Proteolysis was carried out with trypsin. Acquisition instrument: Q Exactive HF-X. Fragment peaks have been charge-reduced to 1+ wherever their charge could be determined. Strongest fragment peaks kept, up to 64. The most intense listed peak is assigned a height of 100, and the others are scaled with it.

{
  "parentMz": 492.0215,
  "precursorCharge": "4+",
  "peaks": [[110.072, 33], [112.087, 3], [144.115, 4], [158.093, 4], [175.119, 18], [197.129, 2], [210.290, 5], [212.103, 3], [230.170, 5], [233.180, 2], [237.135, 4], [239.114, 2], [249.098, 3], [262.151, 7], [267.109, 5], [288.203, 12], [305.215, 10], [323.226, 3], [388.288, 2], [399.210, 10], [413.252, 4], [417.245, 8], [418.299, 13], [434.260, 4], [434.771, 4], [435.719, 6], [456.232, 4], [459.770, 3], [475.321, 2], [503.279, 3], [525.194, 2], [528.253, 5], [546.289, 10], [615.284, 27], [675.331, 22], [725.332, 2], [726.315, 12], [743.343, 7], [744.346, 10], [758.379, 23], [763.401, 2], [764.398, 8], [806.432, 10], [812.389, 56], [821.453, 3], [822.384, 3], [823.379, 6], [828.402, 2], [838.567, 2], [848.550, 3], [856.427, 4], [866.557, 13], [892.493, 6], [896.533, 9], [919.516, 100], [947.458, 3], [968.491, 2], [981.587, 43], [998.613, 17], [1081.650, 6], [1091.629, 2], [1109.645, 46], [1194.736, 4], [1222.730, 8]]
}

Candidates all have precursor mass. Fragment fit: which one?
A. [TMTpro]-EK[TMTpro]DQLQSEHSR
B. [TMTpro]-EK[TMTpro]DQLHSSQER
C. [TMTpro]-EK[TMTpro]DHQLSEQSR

It is A, [TMTpro]-EK[TMTpro]DQLQSEHSR.

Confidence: firm
Assignments: 175.119 = y1; 262.151 = y2; 399.210 = y3; 528.253 = y4; 615.284 = y5; 743.343 = y6; 856.427 = y7; 434.260 = b1; 866.557 = b2; 981.587 = b3; 1109.645 = b4; 1222.730 = b5; 158.093 = y1-NH3; 725.332 = y6-H2O; 726.315 = y6-NH3; 848.550 = b2-H2O; 1091.629 = b4-H2O; 838.567 = a2; 1081.650 = a4; 1194.736 = a5; 110.072 = immonium H; 112.087 = immonium R-NH3; 305.215 = intact tag